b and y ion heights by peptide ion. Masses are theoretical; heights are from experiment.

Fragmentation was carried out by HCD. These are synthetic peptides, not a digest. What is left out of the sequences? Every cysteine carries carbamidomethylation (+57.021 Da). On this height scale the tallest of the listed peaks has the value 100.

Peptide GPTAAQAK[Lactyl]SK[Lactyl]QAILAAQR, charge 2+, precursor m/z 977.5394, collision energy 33
155.081 11 b2
175.119 26 y1
256.129 23 b3
303.178 13 y2
327.166 16 b4
374.215 29 y3
398.203 16 b5
445.252 40 y4
526.262 8 b6
558.336 49 y5
597.299 10 b7
671.420 21 y6
742.457 31 y7
797.415 8 b8
870.516 32 y8
1070.632 34 y9
1084.563 2 b10
1157.664 100 y10
1357.780 76 y11
1428.817 83 y12
1556.875 44 y13
1627.913 22 y14
1698.950 3 y15
1799.997 7 y16

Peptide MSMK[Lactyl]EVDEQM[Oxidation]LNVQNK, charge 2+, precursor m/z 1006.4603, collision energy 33
147.113 27 y1
219.080 39 b2
261.156 87 y2
350.120 11 b3
389.214 85 y3
488.283 88 y4
550.236 36 b4
560.277 17 y9 2+
602.326 100 y5
679.279 33 b5
715.410 37 y6
778.347 11 b6
831.904 8 y13 2+
862.445 38 y7
893.374 10 b7
990.504 64 y8
1119.546 33 y9
1234.573 95 y10
1297.511 8 b10
1333.642 57 y11
1462.684 48 y12
1662.800 17 y13

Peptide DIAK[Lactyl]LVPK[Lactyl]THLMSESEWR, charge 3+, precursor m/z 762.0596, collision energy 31
175.119 8 y1
229.118 64 b2
300.155 6 b3
361.198 17 y2
397.177 1 y6 2+
500.271 17 b4
577.273 3 y4
587.769 3 y9 2+
613.356 2 b5
638.293 6 y10 2+
706.315 2 y5
786.877 100 y12 2+
793.348 7 y6
836.412 32 y13 2+
892.954 12 y14 2+
924.388 16 y7
962.490 63 b16 2+
993.012 4 y15 2+
1037.472 5 y8
1174.531 10 y9
1275.579 10 y10
1491.824 1 b12

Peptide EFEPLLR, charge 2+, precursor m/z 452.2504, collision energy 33
175.119 36 y1
249.674 21 y4 2+
277.118 6 b2
288.203 21 y2
401.287 20 y3
498.340 100 y4
627.382 17 y5

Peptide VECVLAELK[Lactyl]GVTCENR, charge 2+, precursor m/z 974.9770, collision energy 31
175.119 88 y1
229.118 100 b2
289.162 62 y2
418.204 32 y3
601.301 4 b5
635.839 2 b11 2+
674.830 8 y11 2+
766.378 6 b13 2+
778.351 5 y6
780.906 9 y13 2+
801.381 3 b7
835.373 75 y7
914.465 5 b8
925.443 10 y15 2+
1171.603 14 b10
1348.653 6 y11

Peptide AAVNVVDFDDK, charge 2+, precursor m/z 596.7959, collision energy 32
143.081 47 b2
147.113 68 y1
242.150 30 b3
262.140 49 y2
356.193 37 b4
369.669 2 y6 2+
377.167 16 y3
455.261 8 b5
524.235 40 y4
554.330 1 b6
639.262 41 y5
738.330 100 y6
816.425 7 b8
837.399 39 y7
951.442 48 y8
1046.479 1 b10
1050.510 8 y9

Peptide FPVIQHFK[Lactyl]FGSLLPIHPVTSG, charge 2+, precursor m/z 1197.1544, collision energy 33
163.071 4 y2
245.128 47 b2
264.119 39 y3
344.197 59 b3
457.281 22 b4
460.240 100 y5
585.340 28 b5
597.299 54 y6
637.340 5 b10 2+
680.856 23 b11 2+
722.398 60 b6
737.398 7 b12 2+
793.940 7 b13 2+
807.436 89 y8
842.466 13 b14 2+
869.467 43 b7
920.520 15 y9
967.538 17 b16 2+
1025.560 7 y18 2+
1033.604 4 y10
1065.599 13 b18 2+
1069.583 53 b8
1120.636 5 y11
1177.658 19 y12
1216.651 29 b9
1273.673 22 b10
1324.726 24 y13
1360.705 21 b11
1473.789 36 b12
1524.842 19 y14
1586.873 73 b13
1671.911 24 y15
1683.926 10 b14
1797.010 22 b15
1808.969 23 y16
1934.069 8 b16